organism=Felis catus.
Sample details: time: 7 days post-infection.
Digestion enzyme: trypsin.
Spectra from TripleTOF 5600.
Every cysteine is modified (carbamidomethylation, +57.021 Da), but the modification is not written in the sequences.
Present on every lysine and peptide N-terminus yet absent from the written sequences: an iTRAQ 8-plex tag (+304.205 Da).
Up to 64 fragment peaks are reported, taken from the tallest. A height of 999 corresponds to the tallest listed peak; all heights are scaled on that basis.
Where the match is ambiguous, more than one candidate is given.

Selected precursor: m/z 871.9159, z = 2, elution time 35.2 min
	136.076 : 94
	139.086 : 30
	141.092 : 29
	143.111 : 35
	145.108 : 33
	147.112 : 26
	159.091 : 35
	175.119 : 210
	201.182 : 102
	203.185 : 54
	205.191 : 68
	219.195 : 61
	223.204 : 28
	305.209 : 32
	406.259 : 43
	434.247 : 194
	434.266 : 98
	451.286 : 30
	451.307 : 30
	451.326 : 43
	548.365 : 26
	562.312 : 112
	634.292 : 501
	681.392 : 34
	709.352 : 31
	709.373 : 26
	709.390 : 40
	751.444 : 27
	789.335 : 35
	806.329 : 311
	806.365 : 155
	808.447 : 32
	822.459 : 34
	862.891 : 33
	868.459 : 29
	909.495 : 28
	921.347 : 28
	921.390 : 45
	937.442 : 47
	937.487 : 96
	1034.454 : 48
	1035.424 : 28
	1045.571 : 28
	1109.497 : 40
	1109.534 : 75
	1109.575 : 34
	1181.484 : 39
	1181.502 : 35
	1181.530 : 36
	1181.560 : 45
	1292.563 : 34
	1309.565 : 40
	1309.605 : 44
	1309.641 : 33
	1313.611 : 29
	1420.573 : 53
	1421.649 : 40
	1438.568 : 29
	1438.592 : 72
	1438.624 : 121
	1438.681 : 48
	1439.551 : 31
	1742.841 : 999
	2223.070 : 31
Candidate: EQFLDGDGWTDR (0.99)
Modified residues: only the fixed ones; Error: -2.4 ppm; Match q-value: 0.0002; Protein match: Calreticulin (CALR, A0ABI8ARZ6); Neutral mass: 1741.817 Da; Order not shown by the fragments: G6-D7, G8-D11
Fragment matches: 159.091 W immonium | 175.119 y1 | 305.209 cleaved tag | 406.259 a1 | 434.247 b1 | 562.312 b2 | 634.292 y5 | 681.392 a3 | 709.390 b3 | 806.329 y7 | 822.459 b4 | 909.495 a5 | 921.347 y8 | 937.487 b5 | 1034.454 y9 | 1109.534 b7 | 1181.530 y10 | 1292.563 y11-NH3 | 1309.565 y11